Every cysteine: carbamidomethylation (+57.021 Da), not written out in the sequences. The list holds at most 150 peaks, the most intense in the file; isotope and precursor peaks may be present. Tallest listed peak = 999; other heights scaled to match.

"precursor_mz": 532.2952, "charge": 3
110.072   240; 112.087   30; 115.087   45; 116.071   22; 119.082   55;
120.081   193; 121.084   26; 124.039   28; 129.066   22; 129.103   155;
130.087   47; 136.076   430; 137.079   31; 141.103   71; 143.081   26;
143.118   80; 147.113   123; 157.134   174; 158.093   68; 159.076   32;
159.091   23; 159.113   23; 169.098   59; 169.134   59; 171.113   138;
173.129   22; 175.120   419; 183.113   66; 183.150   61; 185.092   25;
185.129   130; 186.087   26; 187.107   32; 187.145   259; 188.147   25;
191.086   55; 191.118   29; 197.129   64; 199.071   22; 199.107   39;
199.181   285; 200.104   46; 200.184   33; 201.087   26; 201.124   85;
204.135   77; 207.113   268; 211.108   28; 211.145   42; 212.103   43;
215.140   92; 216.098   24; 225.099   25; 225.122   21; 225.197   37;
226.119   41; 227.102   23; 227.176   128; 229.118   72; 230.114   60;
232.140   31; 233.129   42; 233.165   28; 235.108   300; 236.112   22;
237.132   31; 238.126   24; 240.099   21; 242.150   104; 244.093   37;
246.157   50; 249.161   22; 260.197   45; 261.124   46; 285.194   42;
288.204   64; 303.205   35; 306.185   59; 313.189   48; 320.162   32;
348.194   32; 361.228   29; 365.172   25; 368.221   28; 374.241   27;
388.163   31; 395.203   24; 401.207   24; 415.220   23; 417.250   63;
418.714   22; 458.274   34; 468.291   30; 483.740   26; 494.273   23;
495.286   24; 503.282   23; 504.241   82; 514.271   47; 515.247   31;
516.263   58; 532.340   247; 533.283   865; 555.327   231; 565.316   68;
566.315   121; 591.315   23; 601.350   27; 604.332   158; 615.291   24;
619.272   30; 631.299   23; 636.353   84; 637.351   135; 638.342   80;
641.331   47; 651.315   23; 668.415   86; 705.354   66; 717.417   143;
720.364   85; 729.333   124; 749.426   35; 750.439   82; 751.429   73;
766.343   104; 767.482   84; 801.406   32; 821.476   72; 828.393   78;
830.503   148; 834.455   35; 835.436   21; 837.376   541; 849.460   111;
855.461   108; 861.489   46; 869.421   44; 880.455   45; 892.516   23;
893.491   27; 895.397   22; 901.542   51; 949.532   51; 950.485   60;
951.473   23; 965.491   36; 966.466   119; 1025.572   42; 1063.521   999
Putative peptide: SHYLNNVVLPPSVR
Probability correct: 0.99
Monoisotopic mass: 1593.8627 Da; Intensity explained: 16%; Cleavages seen: 9 of 13; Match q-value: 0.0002; From protein: CDP-glycerol:poly(Glycerophosphate) glycerophosphotransferase (tagF1, A0ABY3Z5T2); Position in protein: 819-832; Protein's organism: Streptomyces rimosus; Precursor neutral mass: 1593.864 Da; Stretches of unproven order: S1-H2, L4-N5, P11-V13
Marked peaks: y1 = 175.120 | y4 = 458.274 | y5 = 555.327 | y6 = 668.415 | y7 = 767.482 | b2 = 225.099 | b3 = 388.163 | b5 = 615.291 | b6 = 729.333 | b6++ = 365.172 | b7 = 828.393 | y1-NH3 = 158.093 | immonium H = 110.072 | immonium R-NH3 = 112.087 | immonium Y = 136.076 | immonium Y iso1 = 137.079

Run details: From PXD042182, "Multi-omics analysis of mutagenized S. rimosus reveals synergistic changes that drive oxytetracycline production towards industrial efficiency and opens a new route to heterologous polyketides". This one is from Streptomyces rimosus subsp. rimosus. Sample conditions: material: cells. Protease: trypsin. Data acquired on Q Exactive HF. Multiply charged fragments may be listed at their singly charged m/z, since the data were charge-deconvoluted.